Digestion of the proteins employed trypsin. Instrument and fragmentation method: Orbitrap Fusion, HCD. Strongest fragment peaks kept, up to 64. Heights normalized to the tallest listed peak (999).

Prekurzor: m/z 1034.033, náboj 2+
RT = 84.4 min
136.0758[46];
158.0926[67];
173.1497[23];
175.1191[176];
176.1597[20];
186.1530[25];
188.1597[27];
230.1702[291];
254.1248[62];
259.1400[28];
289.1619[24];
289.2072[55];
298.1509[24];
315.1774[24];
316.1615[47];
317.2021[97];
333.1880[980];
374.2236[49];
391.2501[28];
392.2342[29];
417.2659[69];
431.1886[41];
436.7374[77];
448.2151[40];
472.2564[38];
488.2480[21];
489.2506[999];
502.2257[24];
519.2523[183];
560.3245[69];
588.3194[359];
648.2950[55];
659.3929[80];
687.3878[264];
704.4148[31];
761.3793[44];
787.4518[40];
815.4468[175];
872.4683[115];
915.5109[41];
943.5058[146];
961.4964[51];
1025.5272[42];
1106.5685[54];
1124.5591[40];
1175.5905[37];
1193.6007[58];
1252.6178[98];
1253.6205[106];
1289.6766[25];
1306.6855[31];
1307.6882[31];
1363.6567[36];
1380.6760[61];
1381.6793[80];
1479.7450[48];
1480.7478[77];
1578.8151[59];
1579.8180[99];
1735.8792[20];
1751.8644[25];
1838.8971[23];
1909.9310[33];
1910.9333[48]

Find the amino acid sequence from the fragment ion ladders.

Given a precursor m/z of 1034.033 and a charge of 2+, the neutral mass equals 2066.051 Da.

Here is the y series, read from the C-terminus and starting from water plus a proton (19.018):
y1 175.1191: +156.1013 = R
y3 333.1880: +158.0689 = a gap that fits A + S, or G + T (order open)
y4 448.2151: +115.0271 = D
y5 519.2523: +71.0372 = A
y6 648.2950: +129.0427 = E
y7 761.3793: +113.0843 = L/I
y9 961.4964: +200.1171 = a gap that fits L/I + S, or T + V (order open)
y10 1124.5591: +163.0627 = Y
y ion 1252.6178: +128.0587 = a gap that fits Q, or A + G (order open)
y ion 1380.6760: +128.0582 = Q
y ion 1479.7450: +99.0690 = V
y ion 1578.8151: +99.0701 = V
Last y ion to MH+: 488.24 = a gap that fits M + Q, after taking off the terminal +229.16 (order open)

Here is the b series, read from the N-terminus and starting from a proton (1.007):
b1 317.2021: +316.1948 = S with the terminal +229.16
b2 374.2236: +57.0215 = G
b3 489.2506: +115.0270 = D
b4 588.3194: +99.0688 = V
b5 687.3878: +99.0684 = V
b6 815.4468: +128.0590 = Q
b7 872.4683: +57.0215 = G
b8 943.5058: +71.0375 = A
b9 1106.5685: +163.0627 = Y
b10 1193.6007: +87.0322 = S
b11 1306.6855: +113.0848 = L/I

Partial sequence: (tmt)-SGDVVQGAYSLLEAD(158.0689 Da)R. Any L could be I.

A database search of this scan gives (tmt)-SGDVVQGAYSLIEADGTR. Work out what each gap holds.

- GT: calculated 158.069, observed 158.0689
Total: 2066.048 Da calculated, 2066.051 Da from the precursor.

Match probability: 99%
Fragment annotation:
mz,ion
175.1191,y1
333.1880,y3
448.2151,y4
519.2523,y5
648.2950,y6
761.3793,y7
961.4964,y9
1124.5591,y10
1252.6178,y12
1380.6760,y13
1479.7450,y14
1578.8151,y15
317.2021,b1
374.2236,b2
489.2506,b3
588.3194,b4
687.3878,b5
815.4468,b6
872.4683,b7
943.5058,b8
1106.5685,b9
1193.6007,b10
1306.6855,b11
158.0926,y1-NH3
259.1400,y2-NH3
315.1774,y3-H2O
316.1615,y3-NH3
431.1886,y4-NH3
502.2257,y5-NH3
1363.6567,y13-NH3
1175.5905,b10-H2O
289.2072,a1
560.3245,a4
659.3929,a5
787.4518,a6
915.5109,a8
1025.5272,p-NH3²⁺
136.0758,imm Y
230.1702,cleaved tag
1253.6205,y12+i
1307.6882,b11+i
1381.6793,y13+i
1480.7478,y14+i
1579.8180,y15+i